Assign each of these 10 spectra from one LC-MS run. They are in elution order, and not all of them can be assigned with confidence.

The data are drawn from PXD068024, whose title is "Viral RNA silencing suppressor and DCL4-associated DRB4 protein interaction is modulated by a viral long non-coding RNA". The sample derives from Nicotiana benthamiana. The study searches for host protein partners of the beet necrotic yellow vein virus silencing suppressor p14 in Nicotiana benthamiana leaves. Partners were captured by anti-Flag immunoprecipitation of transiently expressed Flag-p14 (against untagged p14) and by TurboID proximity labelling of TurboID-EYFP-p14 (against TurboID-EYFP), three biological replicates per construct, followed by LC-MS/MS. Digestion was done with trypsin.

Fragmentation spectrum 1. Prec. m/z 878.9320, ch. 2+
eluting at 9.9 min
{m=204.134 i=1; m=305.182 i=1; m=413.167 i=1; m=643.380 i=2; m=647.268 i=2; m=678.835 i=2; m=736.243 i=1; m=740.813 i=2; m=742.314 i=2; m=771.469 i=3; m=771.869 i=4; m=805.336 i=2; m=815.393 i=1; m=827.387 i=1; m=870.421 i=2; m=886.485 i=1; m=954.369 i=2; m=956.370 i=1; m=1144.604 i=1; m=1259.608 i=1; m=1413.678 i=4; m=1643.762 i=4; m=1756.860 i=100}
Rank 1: ITEGPDEEDKPQITGK (confidence 0.99)
Identified fragments: y2 (204.134) | y3 (305.182) | y6 (643.380) | y7 (771.469) | y8 (886.485) | y10 (1144.604) | y11 (1259.608) | y12++ (678.835) | y13 (1413.678) | y14++ (771.869) | y15 (1643.762) | b7 (742.314) | p-NH3++ (870.421) | p (1756.860)

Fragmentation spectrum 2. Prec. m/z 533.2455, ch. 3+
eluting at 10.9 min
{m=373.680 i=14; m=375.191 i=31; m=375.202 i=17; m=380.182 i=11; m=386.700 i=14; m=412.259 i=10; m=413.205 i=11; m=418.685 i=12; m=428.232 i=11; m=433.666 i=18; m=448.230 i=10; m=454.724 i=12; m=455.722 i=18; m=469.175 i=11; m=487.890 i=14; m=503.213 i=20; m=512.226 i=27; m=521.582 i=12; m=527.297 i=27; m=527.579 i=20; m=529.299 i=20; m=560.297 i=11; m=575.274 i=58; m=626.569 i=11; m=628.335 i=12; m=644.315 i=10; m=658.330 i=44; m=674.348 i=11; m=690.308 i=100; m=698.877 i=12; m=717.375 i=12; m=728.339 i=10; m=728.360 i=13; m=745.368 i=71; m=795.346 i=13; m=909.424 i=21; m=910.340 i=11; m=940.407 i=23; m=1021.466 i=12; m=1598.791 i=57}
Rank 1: LRGAEMSYDEAEAR (confidence 0.90)
Identified fragments: y3 (375.202) | y5 (575.274) | y6 (690.308) | y8 (940.407) | b5 (527.297) | b6 (658.330) | b7 (745.368) | b8++ (454.724) | b9++ (512.226) | y4-H2O (428.232) | b7-NH3 (728.339) | a7 (717.375) | p-NH3+++ (527.579)

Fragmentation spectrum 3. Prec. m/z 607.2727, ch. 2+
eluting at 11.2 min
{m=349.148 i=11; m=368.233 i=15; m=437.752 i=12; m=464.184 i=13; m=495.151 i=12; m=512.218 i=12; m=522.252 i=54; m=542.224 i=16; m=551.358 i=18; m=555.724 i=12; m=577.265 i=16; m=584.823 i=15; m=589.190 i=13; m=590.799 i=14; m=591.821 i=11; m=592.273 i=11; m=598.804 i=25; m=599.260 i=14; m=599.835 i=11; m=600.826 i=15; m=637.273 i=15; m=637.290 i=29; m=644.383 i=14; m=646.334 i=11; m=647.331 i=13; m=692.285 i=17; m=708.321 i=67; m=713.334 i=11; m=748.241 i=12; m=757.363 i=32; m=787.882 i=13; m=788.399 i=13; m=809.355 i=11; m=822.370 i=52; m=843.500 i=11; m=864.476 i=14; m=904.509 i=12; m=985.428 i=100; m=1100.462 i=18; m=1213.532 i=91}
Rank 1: LDYNADVM(ox)EK (confidence 0.99)
Identified fragments: y4 (522.252) | y5 (637.290) | y6 (708.321) | y7 (822.370) | y8 (985.428) | y9 (1100.462) | b5 (577.265) | b6 (692.285) | y9-NH3++ (542.224)

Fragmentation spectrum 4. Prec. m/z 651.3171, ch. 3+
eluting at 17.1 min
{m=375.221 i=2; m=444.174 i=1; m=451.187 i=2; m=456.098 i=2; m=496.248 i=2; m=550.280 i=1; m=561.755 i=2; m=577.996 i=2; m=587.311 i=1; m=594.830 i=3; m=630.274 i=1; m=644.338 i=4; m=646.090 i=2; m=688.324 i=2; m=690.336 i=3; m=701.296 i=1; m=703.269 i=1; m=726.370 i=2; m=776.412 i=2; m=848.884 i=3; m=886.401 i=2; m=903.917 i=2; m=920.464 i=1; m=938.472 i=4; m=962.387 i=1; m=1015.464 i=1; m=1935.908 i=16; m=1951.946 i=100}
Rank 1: KEDQEAANKEFIEC(cam)LK (confidence 0.90)
Identified fragments: y7 (938.472) | y12++ (726.370) | b5 (630.274) | b8 (886.401) | y5-H2O (644.338) | y7-H2O (920.464) | y15-NH3++ (903.917) | p (1951.946)

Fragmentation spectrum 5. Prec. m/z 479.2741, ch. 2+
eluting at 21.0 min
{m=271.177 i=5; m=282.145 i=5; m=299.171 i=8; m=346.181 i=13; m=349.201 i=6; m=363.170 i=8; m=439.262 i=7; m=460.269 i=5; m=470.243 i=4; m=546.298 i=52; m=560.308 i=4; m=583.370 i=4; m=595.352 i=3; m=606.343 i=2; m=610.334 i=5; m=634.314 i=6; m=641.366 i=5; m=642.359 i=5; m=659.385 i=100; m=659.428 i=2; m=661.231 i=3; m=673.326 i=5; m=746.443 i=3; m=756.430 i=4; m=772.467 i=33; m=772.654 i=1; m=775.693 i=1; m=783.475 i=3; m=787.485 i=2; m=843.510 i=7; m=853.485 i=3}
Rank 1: NAILSLGNR (confidence 0.99)
Identified fragments: y3 (346.181) | y5 (546.298) | y6 (659.385) | y7 (772.467) | y8 (843.510) | b3 (299.171) | y6-H2O (641.366) | y6-NH3 (642.359) | b3-NH3 (282.145) | b6-NH3 (595.352) | a3 (271.177)

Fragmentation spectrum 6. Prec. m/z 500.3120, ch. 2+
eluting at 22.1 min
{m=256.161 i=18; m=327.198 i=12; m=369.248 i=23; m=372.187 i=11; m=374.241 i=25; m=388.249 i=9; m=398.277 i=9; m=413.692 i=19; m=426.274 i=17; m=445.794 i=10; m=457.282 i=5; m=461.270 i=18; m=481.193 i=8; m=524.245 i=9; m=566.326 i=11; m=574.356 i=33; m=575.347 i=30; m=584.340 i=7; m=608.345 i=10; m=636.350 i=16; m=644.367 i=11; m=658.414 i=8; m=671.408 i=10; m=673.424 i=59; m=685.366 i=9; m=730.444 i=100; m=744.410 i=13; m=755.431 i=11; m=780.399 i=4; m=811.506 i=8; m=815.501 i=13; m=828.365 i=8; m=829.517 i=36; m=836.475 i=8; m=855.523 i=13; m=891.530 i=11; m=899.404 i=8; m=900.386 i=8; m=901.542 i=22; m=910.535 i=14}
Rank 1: VAVGVLSGAVK (confidence 0.99)
Identified fragments: y4 (374.241) | y5 (461.270) | y6 (574.356) | y7 (673.424) | y8 (730.444) | y9 (829.517) | b4 (327.198) | b5 (426.274) | y9-H2O (811.506) | a5 (398.277) | internal VGVL (369.248)

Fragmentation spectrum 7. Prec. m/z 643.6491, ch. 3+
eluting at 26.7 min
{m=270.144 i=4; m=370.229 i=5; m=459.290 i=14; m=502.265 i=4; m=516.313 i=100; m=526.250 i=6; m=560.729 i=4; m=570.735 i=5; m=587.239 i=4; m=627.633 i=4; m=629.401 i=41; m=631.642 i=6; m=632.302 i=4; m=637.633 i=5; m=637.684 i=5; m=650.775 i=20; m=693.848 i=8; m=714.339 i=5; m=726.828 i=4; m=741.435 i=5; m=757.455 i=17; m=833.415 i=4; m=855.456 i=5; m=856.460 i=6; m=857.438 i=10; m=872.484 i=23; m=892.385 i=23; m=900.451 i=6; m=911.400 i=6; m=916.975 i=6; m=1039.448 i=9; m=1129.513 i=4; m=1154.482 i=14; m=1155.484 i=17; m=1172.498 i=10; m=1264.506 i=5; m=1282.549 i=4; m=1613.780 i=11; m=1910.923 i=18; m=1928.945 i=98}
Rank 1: ESVDLHDNFDQIGLAQK (confidence 0.90)
Identified fragments: y4 (459.290) | y5 (516.313) | y6 (629.401) | y7 (757.455) | y8 (872.484) | y14 (1613.780) | y16++ (900.451) | b10 (1172.498) | b11++ (650.775) | y8-NH3 (855.456) | b5-H2O (526.250) | b8-H2O (892.385) | b9-H2O (1039.448) | b10-H2O (1154.482) | b11-H2O (1282.549) | b13-H2O++ (726.828) | p (1928.945) | b10-H2O iso1 (1155.484)

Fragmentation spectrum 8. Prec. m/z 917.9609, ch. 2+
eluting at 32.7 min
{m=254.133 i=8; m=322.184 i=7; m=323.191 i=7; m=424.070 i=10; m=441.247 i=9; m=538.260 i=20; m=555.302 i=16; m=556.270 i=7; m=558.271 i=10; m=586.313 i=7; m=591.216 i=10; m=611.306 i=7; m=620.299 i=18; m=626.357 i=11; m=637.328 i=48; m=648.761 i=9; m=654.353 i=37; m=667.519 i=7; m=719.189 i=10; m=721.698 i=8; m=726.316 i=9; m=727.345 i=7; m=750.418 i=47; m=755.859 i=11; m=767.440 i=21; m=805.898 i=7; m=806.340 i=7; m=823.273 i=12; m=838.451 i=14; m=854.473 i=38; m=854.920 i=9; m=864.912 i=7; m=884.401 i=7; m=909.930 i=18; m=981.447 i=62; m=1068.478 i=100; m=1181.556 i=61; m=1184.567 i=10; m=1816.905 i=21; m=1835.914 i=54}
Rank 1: LNVGGNVISPSADTGMFR (confidence 0.90)
Identified fragments: y2 (322.184) | y5 (611.306) | y6 (726.316) | y8 (884.401) | y9 (981.447) | y10 (1068.478) | y11 (1181.556) | b5 (441.247) | b7 (654.353) | b8 (767.440) | b9 (854.473) | b6-NH3 (538.260) | b7-NH3 (637.328) | b8-NH3 (750.418)

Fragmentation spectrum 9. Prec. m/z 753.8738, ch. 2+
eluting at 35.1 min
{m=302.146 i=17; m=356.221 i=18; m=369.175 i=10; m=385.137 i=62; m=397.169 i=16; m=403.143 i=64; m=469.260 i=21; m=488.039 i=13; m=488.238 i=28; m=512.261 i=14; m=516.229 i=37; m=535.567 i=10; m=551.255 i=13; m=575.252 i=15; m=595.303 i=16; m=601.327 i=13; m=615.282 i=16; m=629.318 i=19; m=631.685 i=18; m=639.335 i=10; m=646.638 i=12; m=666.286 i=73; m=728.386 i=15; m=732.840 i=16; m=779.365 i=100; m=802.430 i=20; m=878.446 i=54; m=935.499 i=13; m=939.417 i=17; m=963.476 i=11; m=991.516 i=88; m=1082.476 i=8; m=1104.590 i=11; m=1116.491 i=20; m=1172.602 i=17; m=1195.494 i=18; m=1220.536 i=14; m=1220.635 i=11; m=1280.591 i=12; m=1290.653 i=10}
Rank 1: ESADIIVLDDNFR (confidence 0.99)
Identified fragments: y4 (551.255) | y5 (666.286) | y6 (779.365) | y7 (878.446) | y8 (991.516) | y9 (1104.590) | y11 (1290.653) | b4 (403.143) | b5 (516.229) | b6 (629.318) | b7 (728.386) | b4-H2O (385.137)

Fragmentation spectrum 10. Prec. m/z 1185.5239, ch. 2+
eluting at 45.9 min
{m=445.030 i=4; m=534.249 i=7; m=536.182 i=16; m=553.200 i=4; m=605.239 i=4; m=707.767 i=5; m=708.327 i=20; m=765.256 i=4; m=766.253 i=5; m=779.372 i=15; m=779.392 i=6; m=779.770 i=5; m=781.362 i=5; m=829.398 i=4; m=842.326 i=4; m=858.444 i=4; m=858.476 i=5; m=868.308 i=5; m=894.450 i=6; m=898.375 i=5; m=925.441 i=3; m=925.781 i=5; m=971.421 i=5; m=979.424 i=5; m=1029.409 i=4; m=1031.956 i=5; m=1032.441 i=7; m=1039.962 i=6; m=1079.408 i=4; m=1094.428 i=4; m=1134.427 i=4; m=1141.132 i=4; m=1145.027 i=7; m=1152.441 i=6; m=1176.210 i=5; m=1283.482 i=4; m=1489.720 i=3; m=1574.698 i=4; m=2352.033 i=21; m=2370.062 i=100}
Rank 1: QYNM(ox)DNTLDGFYIAPAFMDK (confidence 0.60)
Identified fragments: y6 (708.327) | y7 (779.372) | y18++ (1039.962) | b4 (553.200) | b4-NH3 (536.182) | b6-NH3 (765.256) | b9-NH3 (1094.428)